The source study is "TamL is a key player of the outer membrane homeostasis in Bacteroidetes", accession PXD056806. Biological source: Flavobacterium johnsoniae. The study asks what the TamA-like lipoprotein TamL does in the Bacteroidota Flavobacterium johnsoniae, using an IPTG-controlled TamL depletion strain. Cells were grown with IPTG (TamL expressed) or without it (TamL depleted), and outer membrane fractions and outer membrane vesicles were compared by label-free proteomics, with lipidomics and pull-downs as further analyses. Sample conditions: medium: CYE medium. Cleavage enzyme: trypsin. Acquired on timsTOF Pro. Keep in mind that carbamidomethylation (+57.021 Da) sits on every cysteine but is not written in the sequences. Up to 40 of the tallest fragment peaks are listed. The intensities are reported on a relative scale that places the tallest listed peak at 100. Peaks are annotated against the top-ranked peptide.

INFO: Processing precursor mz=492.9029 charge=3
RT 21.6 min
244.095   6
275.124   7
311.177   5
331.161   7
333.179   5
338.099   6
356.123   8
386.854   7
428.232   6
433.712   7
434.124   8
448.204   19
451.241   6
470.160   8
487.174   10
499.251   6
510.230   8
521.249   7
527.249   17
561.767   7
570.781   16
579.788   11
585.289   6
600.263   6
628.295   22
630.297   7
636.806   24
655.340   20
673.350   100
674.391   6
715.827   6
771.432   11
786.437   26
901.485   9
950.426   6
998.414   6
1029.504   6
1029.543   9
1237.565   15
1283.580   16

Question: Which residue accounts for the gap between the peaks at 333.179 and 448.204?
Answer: The residue mass of aspartate (D) is 115.027, which matches the gap of 115.025.

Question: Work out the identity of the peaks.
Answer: 673.350 y6+, 786.437 y7+, 636.806 y11++, 628.295 y11-NH3++, 655.340 y6-H2O+, 448.204 y4+, 527.249 int. PKDGE, 570.781 y10-H2O++, 579.788 y10++, 1029.504 b9+, 244.095 int. NE, 333.179 y3+

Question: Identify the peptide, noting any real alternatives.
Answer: GFNEENLPKDGEK [99%]

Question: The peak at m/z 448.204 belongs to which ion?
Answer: For m/z 448.204, the assignment is y4+: the last 4 residues (DGEK), charge 1+.

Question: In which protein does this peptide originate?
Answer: Coproporphyrinogen-III oxidase (Fjoh_2542, A5FGU6), residues 255 to 267.